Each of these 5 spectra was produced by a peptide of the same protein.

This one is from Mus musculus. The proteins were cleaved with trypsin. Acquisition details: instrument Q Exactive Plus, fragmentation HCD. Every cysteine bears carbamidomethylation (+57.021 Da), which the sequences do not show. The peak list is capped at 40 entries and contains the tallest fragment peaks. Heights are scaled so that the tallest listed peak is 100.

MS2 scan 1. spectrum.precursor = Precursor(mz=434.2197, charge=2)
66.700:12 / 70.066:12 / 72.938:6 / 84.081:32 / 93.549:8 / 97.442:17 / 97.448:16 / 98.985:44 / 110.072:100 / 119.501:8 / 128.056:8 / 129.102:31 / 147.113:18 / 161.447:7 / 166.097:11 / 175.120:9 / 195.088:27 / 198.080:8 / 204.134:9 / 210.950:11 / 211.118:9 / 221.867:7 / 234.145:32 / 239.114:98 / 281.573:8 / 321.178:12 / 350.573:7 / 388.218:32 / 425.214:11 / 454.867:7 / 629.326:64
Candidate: HTPGSPSGK
Estimated confidence: probable, 95%
What each peak is:
70.07  imm(P)
84.08  imm(K-17)
110.07  imm(H)
129.10  y(1)-18
147.11  y(1)
204.13  y(2)
211.12  a(2)
239.11  b(2)
388.22  y(4)
425.21  precursor-18^2
629.33  y(7)

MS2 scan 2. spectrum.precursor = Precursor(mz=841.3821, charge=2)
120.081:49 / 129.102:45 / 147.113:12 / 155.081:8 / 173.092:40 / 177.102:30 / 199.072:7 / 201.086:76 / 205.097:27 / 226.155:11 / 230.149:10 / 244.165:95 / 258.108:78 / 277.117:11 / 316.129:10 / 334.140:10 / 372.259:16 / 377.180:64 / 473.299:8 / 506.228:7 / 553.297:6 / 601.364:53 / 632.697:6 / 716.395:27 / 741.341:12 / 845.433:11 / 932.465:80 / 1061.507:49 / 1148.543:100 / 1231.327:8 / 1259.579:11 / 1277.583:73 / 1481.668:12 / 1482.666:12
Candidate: AEGFESESEDGATKPK
Estimated confidence: secure, 99%
What each peak is:
120.08  imm(F)
129.10  y(1)-18
147.11  y(1)
173.09  a(2)
177.10  int(GF-28)
201.09  b(2)
205.10  int(GF)
226.16  y(2)-18
230.15  int(TK)
244.17  y(2)
258.11  b(3)
277.12  int(FE)
316.13  int(EGF-18)
334.14  int(EGF)
372.26  y(3)
601.36  y(6)
716.40  y(7)
741.34  y(14)^2
845.43  y(8)
932.47  y(9)
1061.51  y(10)
1148.54  y(11)
1259.58  y(12)-18
1277.58  y(12)
1481.67  y(14)
1482.67  y(14) 13C

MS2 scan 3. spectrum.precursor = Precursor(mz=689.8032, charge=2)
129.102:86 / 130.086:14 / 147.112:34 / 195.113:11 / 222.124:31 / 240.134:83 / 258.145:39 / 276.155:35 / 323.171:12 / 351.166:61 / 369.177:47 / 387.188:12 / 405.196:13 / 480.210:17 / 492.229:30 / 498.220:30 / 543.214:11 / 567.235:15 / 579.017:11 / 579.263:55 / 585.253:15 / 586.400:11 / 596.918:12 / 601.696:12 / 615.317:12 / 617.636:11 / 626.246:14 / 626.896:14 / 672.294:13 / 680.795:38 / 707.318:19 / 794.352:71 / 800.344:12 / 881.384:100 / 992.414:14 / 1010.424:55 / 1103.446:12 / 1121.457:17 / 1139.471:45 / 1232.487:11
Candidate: [Gln->pyro-Glu]-QKEESSQSSEEK
Estimated confidence: secure, 99%
What each peak is:
129.10  y(1)-18
130.09  y(1)-17
147.11  y(1)
222.12  b(2)-18
240.13  b(2)
258.15  y(2)-18
276.16  y(2)
351.17  b(3)-18
369.18  b(3)
387.19  y(3)-18
405.20  y(3)
480.21  b(4)-18
492.23  y(4)
498.22  b(4)
567.24  b(5)-18
579.26  y(5)
585.25  b(5)
680.80  precursor-18^2
707.32  y(6)
794.35  y(7)
800.34  b(7)
881.38  y(8)
992.41  y(9)-18
1010.42  y(9)
1103.45  b(10)
1121.46  y(10)-18
1139.47  y(10)
1232.49  b(11)

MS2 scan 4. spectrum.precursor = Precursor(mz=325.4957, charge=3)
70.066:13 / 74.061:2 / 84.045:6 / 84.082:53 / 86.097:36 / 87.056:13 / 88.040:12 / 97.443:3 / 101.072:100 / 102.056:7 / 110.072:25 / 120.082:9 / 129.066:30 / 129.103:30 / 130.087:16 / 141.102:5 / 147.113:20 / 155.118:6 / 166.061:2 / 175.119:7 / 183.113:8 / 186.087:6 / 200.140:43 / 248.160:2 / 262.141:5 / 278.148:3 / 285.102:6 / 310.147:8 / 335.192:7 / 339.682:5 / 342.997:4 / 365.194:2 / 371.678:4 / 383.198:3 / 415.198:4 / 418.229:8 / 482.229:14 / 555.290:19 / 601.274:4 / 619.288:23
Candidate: GANIHM[Oxidation]STK
Estimated confidence: secure, 99%
What each peak is:
74.06  y(1)^2
84.08  imm(K-17)
86.10  imm(L/I)
87.06  imm(N)
101.07  a(2)
110.07  imm(H)
129.07  b(2)
129.10  y(1)-18
130.09  y(1)-17
147.11  y(1)
186.09  int(AN)
248.16  y(2)
278.15  y(5)-64^2
285.10  int(HM[Oxidation])
310.15  y(5)^2
335.19  y(3)
365.19  int(NIH)
415.20  y(7)-17^2
418.23  y(4)-64
482.23  y(4)
555.29  y(5)-64
601.27  y(5)-18
619.29  y(5)

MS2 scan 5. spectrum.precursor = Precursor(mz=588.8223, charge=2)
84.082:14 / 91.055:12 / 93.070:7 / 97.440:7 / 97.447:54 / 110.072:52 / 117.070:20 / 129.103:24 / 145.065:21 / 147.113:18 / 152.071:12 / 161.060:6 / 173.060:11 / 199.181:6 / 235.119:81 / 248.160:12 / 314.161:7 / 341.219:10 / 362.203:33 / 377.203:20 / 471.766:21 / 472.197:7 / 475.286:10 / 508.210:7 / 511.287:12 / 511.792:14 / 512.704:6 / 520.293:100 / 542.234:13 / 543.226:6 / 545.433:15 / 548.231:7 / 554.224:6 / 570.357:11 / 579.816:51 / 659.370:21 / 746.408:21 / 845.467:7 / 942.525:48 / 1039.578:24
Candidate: HPPVSPGKTEK
Estimated confidence: secure, 99%
What each peak is:
84.08  imm(K-17)
110.07  imm(H)
129.10  y(1)-18
147.11  y(1)
235.12  b(2)
314.16  b(3)-18
377.20  y(3)
471.77  y(9)^2
511.29  y(10)-18^2
511.79  y(10)-18^2 13C
520.29  y(10)^2
579.82  precursor-18^2
659.37  y(6)
746.41  y(7)
845.47  y(8)
942.53  y(9)
1039.58  y(10)

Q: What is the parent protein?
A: Ankyrin-2 (Ank2, Q8C8R3).